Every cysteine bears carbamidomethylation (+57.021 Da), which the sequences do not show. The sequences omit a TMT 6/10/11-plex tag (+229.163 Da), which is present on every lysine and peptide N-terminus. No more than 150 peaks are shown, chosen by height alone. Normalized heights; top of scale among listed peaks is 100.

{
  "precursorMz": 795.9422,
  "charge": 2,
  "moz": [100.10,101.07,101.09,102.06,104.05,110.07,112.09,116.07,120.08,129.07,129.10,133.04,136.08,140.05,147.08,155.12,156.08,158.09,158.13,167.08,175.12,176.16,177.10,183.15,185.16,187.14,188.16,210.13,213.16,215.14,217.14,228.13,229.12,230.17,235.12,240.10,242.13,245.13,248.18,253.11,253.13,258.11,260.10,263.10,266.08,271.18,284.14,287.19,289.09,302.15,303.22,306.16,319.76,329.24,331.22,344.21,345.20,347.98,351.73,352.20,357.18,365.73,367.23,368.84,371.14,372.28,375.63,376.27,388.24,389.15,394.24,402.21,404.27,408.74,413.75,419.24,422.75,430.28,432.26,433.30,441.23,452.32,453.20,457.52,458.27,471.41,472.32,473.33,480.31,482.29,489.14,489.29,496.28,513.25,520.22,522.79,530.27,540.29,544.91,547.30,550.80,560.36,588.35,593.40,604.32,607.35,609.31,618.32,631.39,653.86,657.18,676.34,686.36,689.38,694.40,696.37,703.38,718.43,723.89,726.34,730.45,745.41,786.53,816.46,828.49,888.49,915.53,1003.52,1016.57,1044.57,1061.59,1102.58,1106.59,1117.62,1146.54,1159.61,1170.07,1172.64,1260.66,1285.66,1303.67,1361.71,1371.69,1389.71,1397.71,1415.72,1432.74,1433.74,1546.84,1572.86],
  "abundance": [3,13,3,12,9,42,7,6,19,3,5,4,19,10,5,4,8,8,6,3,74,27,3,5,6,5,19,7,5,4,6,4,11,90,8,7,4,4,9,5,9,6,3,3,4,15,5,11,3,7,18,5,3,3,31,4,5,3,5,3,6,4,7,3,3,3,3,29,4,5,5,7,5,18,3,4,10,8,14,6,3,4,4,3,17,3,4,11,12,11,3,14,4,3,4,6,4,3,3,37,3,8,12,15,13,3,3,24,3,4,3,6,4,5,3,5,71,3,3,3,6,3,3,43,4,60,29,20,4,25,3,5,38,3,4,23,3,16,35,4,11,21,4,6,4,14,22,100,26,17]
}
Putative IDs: {"TTGVDIVEQMIR": "99%"}
Mods: only the fixed ones
Precursor mass error: +3.1 ppm
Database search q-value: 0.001
Measured neutral mass: 1589.870 Da
Termini: one end was not made by the enzyme
Fragment annotation: 101.07 Imm-Q, 102.06 Imm-E, 104.05 Imm-M, 112.09 Imm-R-NH3, 158.09 y1-NH3, 175.12 y1, 230.17 intact tag, 271.18 y2-NH3, 303.22 a1, 331.22 b1, 357.18 int VEQ, 371.14 int EQM-H2O, 389.15 int EQM, 402.21 y3-NH3, 404.27 a2, 419.24 y3, 432.26 b2, 489.29 b3, 530.27 y4-NH3, 547.30 y4, 560.36 a4, 588.35 b4, 676.34 y5, 703.38 b5, 816.46 b6, 888.49 y7, 915.53 b7, 1003.52 y8, 1016.57 a8, 1044.57 b8, 1102.58 y9, 1159.61 y10, 1172.64 b9, 1260.66 y11, 1285.66 b10-H2O, 1303.67 b10

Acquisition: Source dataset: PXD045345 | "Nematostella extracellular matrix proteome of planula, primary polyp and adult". The origin of the sample is Nematostella vectensis. The sample: material: decellularized mesoglea (extracellular matrix). Protease for the digest: trypsin. Instrument: Q Exactive.